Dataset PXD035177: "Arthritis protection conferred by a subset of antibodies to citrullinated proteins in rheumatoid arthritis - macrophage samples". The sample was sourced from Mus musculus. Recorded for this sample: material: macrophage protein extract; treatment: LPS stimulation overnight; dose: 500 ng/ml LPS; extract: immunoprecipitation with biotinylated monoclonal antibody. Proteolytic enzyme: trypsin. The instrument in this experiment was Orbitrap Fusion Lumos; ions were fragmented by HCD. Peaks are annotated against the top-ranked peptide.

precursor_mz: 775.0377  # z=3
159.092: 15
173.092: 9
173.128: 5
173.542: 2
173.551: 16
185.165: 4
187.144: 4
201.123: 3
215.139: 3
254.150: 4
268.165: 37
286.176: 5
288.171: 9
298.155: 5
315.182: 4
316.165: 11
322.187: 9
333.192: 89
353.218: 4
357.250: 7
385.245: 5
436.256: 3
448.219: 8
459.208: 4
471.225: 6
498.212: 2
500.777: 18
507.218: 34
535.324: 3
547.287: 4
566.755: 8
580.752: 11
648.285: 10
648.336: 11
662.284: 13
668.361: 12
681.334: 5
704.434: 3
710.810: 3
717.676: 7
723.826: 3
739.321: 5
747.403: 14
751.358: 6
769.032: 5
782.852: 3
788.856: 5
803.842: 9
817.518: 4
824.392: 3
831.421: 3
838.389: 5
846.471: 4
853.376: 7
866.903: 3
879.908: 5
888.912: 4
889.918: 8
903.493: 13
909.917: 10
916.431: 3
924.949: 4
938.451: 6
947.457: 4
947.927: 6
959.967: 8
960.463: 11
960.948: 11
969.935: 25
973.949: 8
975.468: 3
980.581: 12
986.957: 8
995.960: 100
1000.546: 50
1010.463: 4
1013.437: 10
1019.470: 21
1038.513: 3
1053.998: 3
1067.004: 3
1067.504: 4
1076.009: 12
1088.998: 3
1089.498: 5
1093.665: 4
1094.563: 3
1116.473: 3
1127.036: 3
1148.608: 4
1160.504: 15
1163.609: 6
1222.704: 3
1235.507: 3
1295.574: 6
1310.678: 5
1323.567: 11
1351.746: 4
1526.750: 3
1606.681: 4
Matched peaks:
333.192: y_2
1000.546: y_9
268.165: b_3-H2O
969.935: y_16(2+)
1019.470: y_17(2+)
500.777: y_9(2+)
159.092: imm. W
1160.504: b_10
747.403: y_6
903.493: y_8
1076.009: y_18(2+)
316.165: y_2-NH3
648.336: y_5
1323.567: b_11
1013.437: b_9
173.092: b_2
448.219: y_3
889.918: y_15(2+)
357.250: a_4
717.676: y_18(3+)
1163.609: y_10
1295.574: a_11
751.358: y_19(3+)
286.176: b_3
385.245: b_4
1310.678: y_11
173.128: int(VT-CO)
769.032: precursor-H2O(3+)
254.150: int(PGV)
353.218: int(PGVV)
1067.504: y_18-NH3(2+)
315.182: y_2-H2O
846.471: y_7
547.287: y_4
1010.463: y_17-H2O(2+)
187.144: int(TL-CO)
201.123: int(VT)
1067.004: y_18-H2O(2+)
215.139: int(TL)
782.852: y_13(2+)
Call: ATLVC(cam)TITDFYPGVVTVDWK + a calcium ion in place of two protons (+37.947 Da) (site open)
Chance of being right: 90%
Precursor neutral mass: 2322.091 Da